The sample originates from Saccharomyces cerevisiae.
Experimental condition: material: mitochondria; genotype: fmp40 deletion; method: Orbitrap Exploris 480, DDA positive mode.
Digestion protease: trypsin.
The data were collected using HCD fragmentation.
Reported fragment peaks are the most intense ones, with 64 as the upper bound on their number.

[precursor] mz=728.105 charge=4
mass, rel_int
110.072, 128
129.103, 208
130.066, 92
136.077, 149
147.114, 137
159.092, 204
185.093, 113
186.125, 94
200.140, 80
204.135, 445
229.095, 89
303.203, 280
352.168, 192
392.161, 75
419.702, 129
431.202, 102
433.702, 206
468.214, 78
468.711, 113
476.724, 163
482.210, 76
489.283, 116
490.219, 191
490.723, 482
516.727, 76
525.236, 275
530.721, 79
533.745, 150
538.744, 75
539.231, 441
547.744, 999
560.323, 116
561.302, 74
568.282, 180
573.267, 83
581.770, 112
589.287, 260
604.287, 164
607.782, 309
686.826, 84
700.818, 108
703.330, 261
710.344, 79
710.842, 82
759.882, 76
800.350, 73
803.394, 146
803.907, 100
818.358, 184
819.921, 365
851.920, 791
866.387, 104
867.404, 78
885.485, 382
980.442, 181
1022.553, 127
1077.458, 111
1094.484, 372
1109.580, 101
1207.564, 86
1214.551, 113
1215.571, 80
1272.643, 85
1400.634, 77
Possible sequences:
#1 TGHGHVNYNNIPSVM(ox)YSHPEVAWVGK (confidence 99%)
Theoretical neutral mass: 2908.3715 Da | Matched intensity: 76% | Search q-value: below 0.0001 | Species: Saccharomyces cerevisiae | Order taken from the database: T1-H5, P19-V21
Marked peaks: 147.114 y1; 204.135 y2; 303.203 y3; 489.283 y4; 560.323 y5; 885.485 y8; 1022.553 y9; 1109.580 y10; 1272.643 y11; 710.344 y12++; 759.882 y13++; 803.394 y14++; 851.920 y15++; 568.282 y15+++; 490.219 b5; 589.287 b6; 703.330 b7; 352.168 b7++; 866.387 b8; 433.702 b8++; 980.442 b9; 490.723 b9++; 1094.484 b10; 547.744 b10++; 1207.564 b11; 604.287 b11++; 129.103 y1-H2O; 186.125 y2-H2O; 819.921 y15-CH4SO++; 482.210 b9-NH3++; 1077.458 b10-NH3; 538.744 b10-H2O++; 539.231 b10-NH3++; 185.093 PS internal; 229.095 NN internal; 392.161 NYN internal; 110.072 Imm-H; 136.077 Imm-Y; 159.092 Imm-W; 710.842 y12++ M+1